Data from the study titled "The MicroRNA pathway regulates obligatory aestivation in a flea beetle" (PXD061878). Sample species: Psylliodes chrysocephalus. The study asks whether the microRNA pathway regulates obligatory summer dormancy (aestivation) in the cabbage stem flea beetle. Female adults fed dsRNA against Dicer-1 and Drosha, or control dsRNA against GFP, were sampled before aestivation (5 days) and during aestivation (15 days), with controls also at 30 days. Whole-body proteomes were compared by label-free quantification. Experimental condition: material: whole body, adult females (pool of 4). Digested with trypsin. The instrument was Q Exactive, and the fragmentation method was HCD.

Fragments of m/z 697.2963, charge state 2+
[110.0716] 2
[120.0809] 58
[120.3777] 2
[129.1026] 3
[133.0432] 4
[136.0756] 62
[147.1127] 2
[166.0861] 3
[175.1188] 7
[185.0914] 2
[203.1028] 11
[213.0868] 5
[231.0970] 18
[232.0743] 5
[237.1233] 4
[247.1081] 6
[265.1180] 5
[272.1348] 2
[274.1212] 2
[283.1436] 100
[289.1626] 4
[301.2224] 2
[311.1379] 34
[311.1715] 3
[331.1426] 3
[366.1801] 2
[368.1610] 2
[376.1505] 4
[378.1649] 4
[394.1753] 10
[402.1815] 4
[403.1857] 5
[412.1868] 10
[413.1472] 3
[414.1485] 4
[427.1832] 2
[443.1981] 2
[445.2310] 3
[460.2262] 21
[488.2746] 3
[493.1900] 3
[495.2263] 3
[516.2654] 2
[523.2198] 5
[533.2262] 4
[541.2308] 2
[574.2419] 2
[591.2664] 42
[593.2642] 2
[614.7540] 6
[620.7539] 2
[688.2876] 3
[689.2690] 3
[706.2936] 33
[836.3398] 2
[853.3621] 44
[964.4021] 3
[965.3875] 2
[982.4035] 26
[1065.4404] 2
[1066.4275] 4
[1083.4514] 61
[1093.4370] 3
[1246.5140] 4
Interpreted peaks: 175.1188 y1, 289.1626 y2, 460.2262 y4, 591.2664 y5, 706.2936 y6, 853.3621 y7, 427.1832 y7^2+, 982.4035 y8, 1083.4514 y9, 1246.5140 y10, 311.1379 b2, 412.1868 b3, 541.2308 b4, 272.1348 y2-NH3, 443.1981 y4-NH3, 574.2419 y5-NH3, 689.2690 y6-NH3, 836.3398 y7-NH3, 964.4021 y8-H2O, 1065.4404 y9-H2O, 1066.4275 y9-NH3, 533.2262 y9-H2O^2+, 614.7540 y10-H2O^2+, 394.1753 b3-H2O, 523.2198 b4-H2O, 283.1436 a2, 203.1028 internal-TE-CO, 213.0868 internal-TE-H2O, 231.0970 internal-TE, 237.1233 internal-YT-CO, 247.1081 internal-YT-H2O, 265.1180 internal-YT, 378.1649 internal-TEF, 493.1900 internal-TEFD, 120.0809 immonium F, 136.0756 immonium Y
Sequence: FYTEFDMGNNR (almost certain)
Mods: none | Formula: C61H84N16O20S | Precursor error: +0.9 ppm | Matched intensity: 89% | Backbone bonds with an ion: 9 of 10 | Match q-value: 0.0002 | Source protein: Peptidase A1 domain-containing protein (PSYICH_LOCUS2317, A0A9P0CCU8) | Order not shown by the fragments: G8-N9